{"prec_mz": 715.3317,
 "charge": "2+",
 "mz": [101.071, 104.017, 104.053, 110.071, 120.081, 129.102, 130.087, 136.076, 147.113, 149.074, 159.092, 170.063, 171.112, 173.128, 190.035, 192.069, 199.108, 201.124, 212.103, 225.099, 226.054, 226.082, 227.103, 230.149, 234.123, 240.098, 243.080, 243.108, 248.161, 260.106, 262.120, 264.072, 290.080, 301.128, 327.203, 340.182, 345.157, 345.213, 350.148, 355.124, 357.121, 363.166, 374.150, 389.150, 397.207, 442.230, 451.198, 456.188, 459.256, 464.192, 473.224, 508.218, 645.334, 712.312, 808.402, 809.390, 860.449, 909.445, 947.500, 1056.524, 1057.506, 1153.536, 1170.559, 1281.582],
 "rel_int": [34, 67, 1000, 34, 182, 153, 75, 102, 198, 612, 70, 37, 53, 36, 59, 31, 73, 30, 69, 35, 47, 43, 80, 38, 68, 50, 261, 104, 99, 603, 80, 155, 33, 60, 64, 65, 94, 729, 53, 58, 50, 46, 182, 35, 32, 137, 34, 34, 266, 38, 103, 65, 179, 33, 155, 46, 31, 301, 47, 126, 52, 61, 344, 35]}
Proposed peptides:
1. MQNFTYWNPTK [confident]
Precursor error: -0.5 ppm
Intensity explained: 76%
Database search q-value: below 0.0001
From protein: Probable NADH-dependent butanol dehydrogenase 1 (yugJ, O05239)
Observed mass: 1428.649 Da
Order not fixed by the main ion series: M1-Q2
Peaks accounted for:
101.071	Imm-Q
104.053	Imm-M
120.081	Imm-F
129.102	y1-H2O
130.087	y1-NH3
136.076	Imm-Y
147.113	y1
159.092	Imm-W
171.112	int PT-CO
199.108	int PT
212.103	int NP
230.149	y2-H2O
234.123	int NF-CO
243.080	b2-NH3
243.108	int QN
248.161	y2
260.106	b2
262.120	int NF
301.128	int WN
327.203	y3-H2O
345.157	int NFT-H2O
345.213	y3
350.148	int YW
357.121	b3-NH3
363.166	int NFT
374.150	b3
442.230	y4-NH3
451.198	int TYW
459.256	y4
464.192	int YWN
645.334	y5
808.402	y6
909.445	y7
1056.524	y8
1153.536	y9-NH3
1170.559	y9
1281.582	y10-NH3

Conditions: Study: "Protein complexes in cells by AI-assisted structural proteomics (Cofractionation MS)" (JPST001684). organism=Bacillus subtilis subsp. subtilis str. 168. Recorded for this sample: strain: 168. Proteolytic enzyme: trypsin. These spectra were measured on Q Exactive.